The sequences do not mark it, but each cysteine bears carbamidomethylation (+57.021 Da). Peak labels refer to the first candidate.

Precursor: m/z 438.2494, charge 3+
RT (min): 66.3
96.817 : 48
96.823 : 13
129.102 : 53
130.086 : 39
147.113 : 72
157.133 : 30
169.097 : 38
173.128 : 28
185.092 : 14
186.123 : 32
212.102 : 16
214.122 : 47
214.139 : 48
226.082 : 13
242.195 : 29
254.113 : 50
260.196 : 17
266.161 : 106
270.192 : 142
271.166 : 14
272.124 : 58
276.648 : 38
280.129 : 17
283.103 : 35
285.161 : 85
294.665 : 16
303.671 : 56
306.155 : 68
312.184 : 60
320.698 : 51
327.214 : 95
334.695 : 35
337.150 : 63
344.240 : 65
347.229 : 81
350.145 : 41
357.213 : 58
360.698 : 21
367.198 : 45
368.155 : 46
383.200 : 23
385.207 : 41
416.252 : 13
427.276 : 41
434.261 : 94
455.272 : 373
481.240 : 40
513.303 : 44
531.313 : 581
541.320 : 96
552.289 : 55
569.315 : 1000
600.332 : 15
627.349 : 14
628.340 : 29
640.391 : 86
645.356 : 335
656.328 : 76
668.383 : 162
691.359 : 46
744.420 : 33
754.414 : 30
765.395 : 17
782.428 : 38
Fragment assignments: 147.113 = y(1)+ +K; 260.196 = y(2)+ +I; 347.229 = y(3)+ +S; 434.261 = y(4)+ +S; 531.313 = y(5)+ +P; 266.161 = y(5)++; 645.356 = y(6)+ +N; 744.420 = y(7)+ +V; 270.192 = b(2)+ +RI; 327.214 = b(3)+ +G; 455.272 = b(4)+ +Q; 569.315 = b(5)+ +N; 285.161 = b(5)++; 668.383 = b(6)+ +V; 334.695 = b(6)++; 782.428 = b(7)+ +N; 129.102 = y(1)-H2O+; 130.086 = y(1)-NH3+; 416.252 = y(4)-H2O+; 513.303 = y(5)-H2O+; 627.349 = y(6)-H2O+; 552.289 = b(5)-NH3+; 276.648 = b(5)-NH3++; 765.395 = b(7)-NH3+; 383.200 = b(7)-NH3++; 242.195 = a(2)+; 427.276 = a(4)+; 541.320 = a(5)+; 640.391 = a(6)+; 185.092 = internal PS; 212.102 = internal NP; 254.113 = internal PSS-H2O; 272.124 = internal PSS; 385.207 = internal PSSI
Best hit: RIGQNVNPSSIK
Confidence: 0.99
Mods: none
Calculated mass: 1311.7259 Da
Mass error: +0.4 ppm
Bonds covered: 10 of 11
Observed mass: 1311.726 Da
Order taken from the database: R1-I2

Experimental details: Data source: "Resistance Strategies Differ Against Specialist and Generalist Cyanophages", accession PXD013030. Conditions of this sample: organism: Synechococcus; treatment: uninfected. Cleaved with trypsin. Peptides were fragmented with HCD and the spectra were recorded on Q Exactive.